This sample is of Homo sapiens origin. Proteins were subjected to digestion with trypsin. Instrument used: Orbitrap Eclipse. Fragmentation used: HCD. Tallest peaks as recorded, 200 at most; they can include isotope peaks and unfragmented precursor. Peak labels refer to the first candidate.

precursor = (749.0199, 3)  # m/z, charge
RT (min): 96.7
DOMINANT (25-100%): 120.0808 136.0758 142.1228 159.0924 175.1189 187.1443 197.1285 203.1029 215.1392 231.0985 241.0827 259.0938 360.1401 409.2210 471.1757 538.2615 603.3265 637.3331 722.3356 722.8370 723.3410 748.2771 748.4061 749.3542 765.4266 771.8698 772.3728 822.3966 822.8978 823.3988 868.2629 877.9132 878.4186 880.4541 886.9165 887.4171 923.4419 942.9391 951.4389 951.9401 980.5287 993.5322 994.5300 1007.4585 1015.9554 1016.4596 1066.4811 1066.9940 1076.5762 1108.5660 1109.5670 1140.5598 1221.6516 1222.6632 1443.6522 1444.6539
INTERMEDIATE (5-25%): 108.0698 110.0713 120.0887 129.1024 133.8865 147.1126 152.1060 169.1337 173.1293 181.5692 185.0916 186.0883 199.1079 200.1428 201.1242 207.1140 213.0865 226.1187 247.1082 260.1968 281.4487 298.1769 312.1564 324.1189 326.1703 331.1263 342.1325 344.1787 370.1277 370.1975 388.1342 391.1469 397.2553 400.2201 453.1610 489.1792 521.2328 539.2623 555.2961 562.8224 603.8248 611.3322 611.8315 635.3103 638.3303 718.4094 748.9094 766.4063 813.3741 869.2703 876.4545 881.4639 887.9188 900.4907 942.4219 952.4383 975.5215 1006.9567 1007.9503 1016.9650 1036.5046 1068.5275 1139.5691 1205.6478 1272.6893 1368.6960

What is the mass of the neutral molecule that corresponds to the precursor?
Evaluating 3 × (m/z − 1.00728) gives 2244.038 Da.

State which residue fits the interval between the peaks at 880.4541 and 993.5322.
The match is leucine or isoleucine (L/I): gap 113.0781, residue mass 113.0841.

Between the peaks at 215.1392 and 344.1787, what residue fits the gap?
For a gap of 129.0395, the match is glutamate (E), with residue mass 129.0426.

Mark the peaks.
136.0758 imm. Y, 173.1293 internal-TV-28, 175.1189 y1, 187.1443 a2, 197.1285 b2-18, 201.1242 internal-TV, 203.1029 internal-TE-28, 213.0865 internal-TE-18, 215.1392 b2, 231.0985 internal-TE, 241.0827 internal-EE-18, 259.0938 internal-EE, 326.1703 b3-18, 342.1325 internal-TEE-18, 344.1787 b3, 360.1401 internal-TEE, 370.1277 internal-EEE-18, 388.1342 internal-EEE, 409.2210 y3, 521.2328 y4-17, 538.2615 y4, 539.2623 y4 iso1, 611.3322 y10^2+, 611.8315 y10^2+ iso1, 637.3331 y5, 722.3356 y11^2+, 722.8370 y11^2+ iso1, 723.3410 y11^2+ iso2, 765.4266 y6, 771.8698 y12^2+, 772.3728 y12^2+ iso1, 822.3966 y13^2+, 822.8978 y13^2+ iso1, 823.3988 y13^2+ iso2, 877.9132 y14-18^2+, 878.4186 y14-18^2+ iso1, 880.4541 y7, 881.4639 y7 iso1, 886.9165 y14^2+, 887.4171 y14^2+ iso1, 887.9188 y14^2+ iso2, 942.4219 y15-18^2+, 951.4389 y15^2+, 951.9401 y15^2+ iso1, 952.4383 y15^2+ iso2, 975.5215 y8-18, 993.5322 y8, 994.5300 y8 iso1, 1006.9567 y16-18^2+, 1007.4585 y16-17^2+, 1015.9554 y16^2+, 1016.4596 y16^2+ iso1, 1016.9650 y16^2+ iso2, 1066.4811 y17^2+, 1108.5660 y9, 1109.5670 y9 iso1, 1221.6516 y10, 1222.6632 y10 iso1, 1443.6522 y11, 1444.6539 y11 iso1

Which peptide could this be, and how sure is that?
- LTEEETVC[Cysteinyl]LDLDKVEAYR 90%

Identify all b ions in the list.
b2 and b3.

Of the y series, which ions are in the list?
y1, y3, y4, y5, y6, y7, y8, y9, y10, y11, y12, y13, y14, y15, y16 and y17.